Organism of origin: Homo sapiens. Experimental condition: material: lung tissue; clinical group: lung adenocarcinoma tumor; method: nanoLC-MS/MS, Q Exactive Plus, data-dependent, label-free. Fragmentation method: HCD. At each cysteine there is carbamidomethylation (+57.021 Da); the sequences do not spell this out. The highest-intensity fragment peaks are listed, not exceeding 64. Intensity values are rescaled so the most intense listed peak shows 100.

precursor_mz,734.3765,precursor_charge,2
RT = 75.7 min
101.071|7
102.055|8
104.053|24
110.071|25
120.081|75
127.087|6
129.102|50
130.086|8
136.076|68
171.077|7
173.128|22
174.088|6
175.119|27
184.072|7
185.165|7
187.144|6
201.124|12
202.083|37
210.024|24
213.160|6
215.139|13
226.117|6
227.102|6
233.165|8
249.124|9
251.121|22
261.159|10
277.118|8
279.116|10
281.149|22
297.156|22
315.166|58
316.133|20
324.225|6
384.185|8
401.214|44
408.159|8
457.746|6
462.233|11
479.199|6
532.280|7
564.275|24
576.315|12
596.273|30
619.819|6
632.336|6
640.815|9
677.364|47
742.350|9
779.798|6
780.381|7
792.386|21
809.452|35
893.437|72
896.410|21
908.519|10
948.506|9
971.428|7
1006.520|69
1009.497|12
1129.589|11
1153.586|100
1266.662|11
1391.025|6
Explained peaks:
| m/z | ion |
|---|---|
| 175.12 | y1 +R |
| 401.21 | y3 +PE |
| 564.28 | y4 +Y |
| 677.36 | y5 +L |
| 792.39 | y6 +D |
| 893.44 | y7 +T |
| 1006.52 | y8 +L |
| 1153.59 | y9 +F |
| 1266.66 | y10 +L |
| 202.08 | b2 +NS |
| 315.17 | b3 +L |
| 462.23 | b4 +F |
| 384.19 | y3-NH3 |
| 184.07 | b2-H2O |
| 297.16 | b3-H2O |
| 174.09 | a2 |
| 173.13 | internal-SL-CO |
| 187.14 | internal-LT-CO |
| 201.12 | internal-SL |
| 215.14 | internal-LT |
| 227.10 | internal-PE |
| 233.17 | internal-LF-CO |
| 261.16 | internal-LF |
| 102.06 | Imm-E |
| 120.08 | Imm-F |
| 136.08 | Imm-Y |
Match: NSLFLTDLYPER
Chance of being right: 99%
Mods: none
Chemical formula: C67H102N16O21
Theoretical neutral mass: 1466.7405 Da
Cleavages seen: 9 of 11
Source protein: Septin-2 (SEPTIN2, Q15019)
Taxon: Homo sapiens
Stretches of unproven order: N1-S2, P10-E11